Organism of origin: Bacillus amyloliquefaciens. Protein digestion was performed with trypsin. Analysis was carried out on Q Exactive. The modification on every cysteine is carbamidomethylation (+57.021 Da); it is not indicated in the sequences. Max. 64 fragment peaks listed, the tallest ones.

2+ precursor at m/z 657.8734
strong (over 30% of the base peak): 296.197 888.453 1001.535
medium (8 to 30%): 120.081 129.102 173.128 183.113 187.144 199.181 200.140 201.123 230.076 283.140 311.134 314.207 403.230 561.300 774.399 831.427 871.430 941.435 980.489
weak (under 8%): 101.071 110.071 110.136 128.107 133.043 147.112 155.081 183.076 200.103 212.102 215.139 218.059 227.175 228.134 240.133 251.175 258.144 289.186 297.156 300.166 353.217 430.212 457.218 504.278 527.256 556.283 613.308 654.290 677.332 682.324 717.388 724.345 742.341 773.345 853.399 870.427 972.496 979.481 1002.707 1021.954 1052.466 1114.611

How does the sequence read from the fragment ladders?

The uncharged mass of the precursor at m/z 657.8734 (2+) is 1313.732 Da.

y series from the C-terminal end, starting value H2O + H+ (19.018):
y1 147.112: +128.094 = K
y3 289.186: +142.074 = perhaps A + A
y4 403.230: +114.044 = N
y5 504.278: +101.048 = T
y6 561.300: +57.022 = G
y 717.388: +156.088 = a gap that could be R, or G + V
y 831.427: +114.039 = perhaps N, or G + G
y 888.453: +57.026 = G
y 1001.535: +113.082 = L/I
y 1114.611: +113.076 = L/I
Last y ion to whole peptide (MH+): 200.13 = a gap that could be L/I + S, or T + V

Take a proton (1.007) as the start and read the b series from the N-terminus:
b2 201.123: +200.116 = a gap that could be L/I + S, or T + V
b3 314.207: +113.084 = L/I

Reading, N- to C-terminus: {200.116}LLG{114.039}{156.088}GTN{142.074}K (unresolved stretches are given as masses). Any L could be I.

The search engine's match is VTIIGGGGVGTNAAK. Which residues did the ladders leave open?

200.116 = VT (calculated 200.116)
114.039 = GG (calculated 114.043)
156.088 = GV (calculated 156.090)
142.074 = AA (calculated 142.074)
Peptide mass: 1313.730 Da (calculated).

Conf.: 99%
Interpreted peaks: y1 = 147.112; y3 = 289.186; y4 = 403.230; y5 = 504.278; y6 = 561.300; y8 = 717.388; y10 = 831.427; y11 = 888.453; y12 = 1001.535; y13 = 1114.611; b2 = 201.123; b3 = 314.207; y1-H2O = 129.102; y2-H2O = 200.140; y11-NH3 = 871.430; b2-H2O = 183.113; b3-H2O = 296.197; a2 = 173.128; internal TI-CO = 187.144; internal II-CO = 199.181; internal TI = 215.139; internal II = 227.175; internal IGG = 228.134; internal VGT-H2O = 240.133; internal VGT = 258.144